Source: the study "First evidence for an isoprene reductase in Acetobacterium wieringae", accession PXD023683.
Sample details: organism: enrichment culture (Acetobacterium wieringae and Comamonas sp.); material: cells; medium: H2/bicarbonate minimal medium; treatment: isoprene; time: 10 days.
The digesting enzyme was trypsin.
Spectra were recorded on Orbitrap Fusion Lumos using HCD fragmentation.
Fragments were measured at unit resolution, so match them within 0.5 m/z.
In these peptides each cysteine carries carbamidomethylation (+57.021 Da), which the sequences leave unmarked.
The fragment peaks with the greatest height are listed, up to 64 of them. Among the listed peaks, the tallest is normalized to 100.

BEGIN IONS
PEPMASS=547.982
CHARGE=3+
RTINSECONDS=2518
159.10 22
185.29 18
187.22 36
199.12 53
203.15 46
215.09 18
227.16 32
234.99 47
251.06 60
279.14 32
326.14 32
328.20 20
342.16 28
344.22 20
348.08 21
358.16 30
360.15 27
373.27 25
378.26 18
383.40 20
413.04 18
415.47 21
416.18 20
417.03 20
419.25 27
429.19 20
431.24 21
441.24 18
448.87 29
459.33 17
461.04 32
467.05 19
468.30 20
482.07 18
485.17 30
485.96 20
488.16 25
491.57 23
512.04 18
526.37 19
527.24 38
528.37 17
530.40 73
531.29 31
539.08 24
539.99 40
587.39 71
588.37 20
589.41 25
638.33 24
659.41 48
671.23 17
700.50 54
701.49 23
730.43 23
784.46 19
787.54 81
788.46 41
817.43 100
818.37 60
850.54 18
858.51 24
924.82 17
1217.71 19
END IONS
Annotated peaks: y3 +LIK at 373.27, y3(2+) at 187.22, y5 +VD at 587.39, y6 +I at 700.50, y7 +S at 787.54, y8 +A at 858.51, y11 +DDE at 1217.71, b2 +IL at 227.16, b3 +V at 326.14, b7 at 784.46, b8-18(2+) at 419.25, a2 at 199.12, y5 isotope at 588.37, y6 isotope at 701.49, y7 isotope at 788.46
Candidate: ILVVDDEASIVDLIK, secure, 99%
Modifications: none
Theoretical neutral mass: 1640.9237 Da
Cleavages seen: 8 of 14
Neutral mass: 1640.924 Da
Residues whose order the peaks leave open: D5-E7, V11-D12, L13-K15